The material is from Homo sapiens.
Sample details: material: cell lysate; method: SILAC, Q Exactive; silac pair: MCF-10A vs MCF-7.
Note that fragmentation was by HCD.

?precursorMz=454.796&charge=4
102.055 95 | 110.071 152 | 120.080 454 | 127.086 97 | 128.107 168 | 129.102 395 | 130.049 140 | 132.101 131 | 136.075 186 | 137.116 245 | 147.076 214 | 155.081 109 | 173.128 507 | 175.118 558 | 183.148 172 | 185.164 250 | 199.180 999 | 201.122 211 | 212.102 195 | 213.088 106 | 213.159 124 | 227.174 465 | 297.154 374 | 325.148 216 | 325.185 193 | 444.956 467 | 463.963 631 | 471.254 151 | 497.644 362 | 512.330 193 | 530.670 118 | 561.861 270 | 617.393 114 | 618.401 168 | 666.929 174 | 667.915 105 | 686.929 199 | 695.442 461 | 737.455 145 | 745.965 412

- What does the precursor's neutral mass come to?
  Applying (m/z − 1.00728) × 4 yields 1815.155 Da.

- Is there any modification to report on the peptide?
  No, nothing to report.

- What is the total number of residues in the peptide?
  16 residues long.

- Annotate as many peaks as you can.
  175.118 [y1], 512.330 [y8 2+], 561.861 [y9 2+], 618.401 [y10 2+], 666.929 [y11 2+], 444.956 [y11 3+], 695.442 [y12 2+], 463.963 [y12 3+], 745.965 [y13 2+], 497.644 [y13 3+], 530.670 [y14 3+], 227.174 [b2], 686.929 [b13 2+], 737.455 [y13-NH3 2+], 199.180 [a2], 127.086 [int(GP-CO)], 155.081 [int(GP)], 173.128 [int(VT-CO)], 185.164 [int(LV-CO)], 201.122 [int(VT)], 213.159 [int(LV)]

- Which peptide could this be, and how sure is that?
  * LLVTGPLVLNRVPLRR (prob. 99%)

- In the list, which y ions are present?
  y1, y8, y9, y10, y11, y12, y13 and y14.

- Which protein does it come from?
  Large ribosomal subunit protein eL6 (RPL6, Q02878), residues 173 to 188.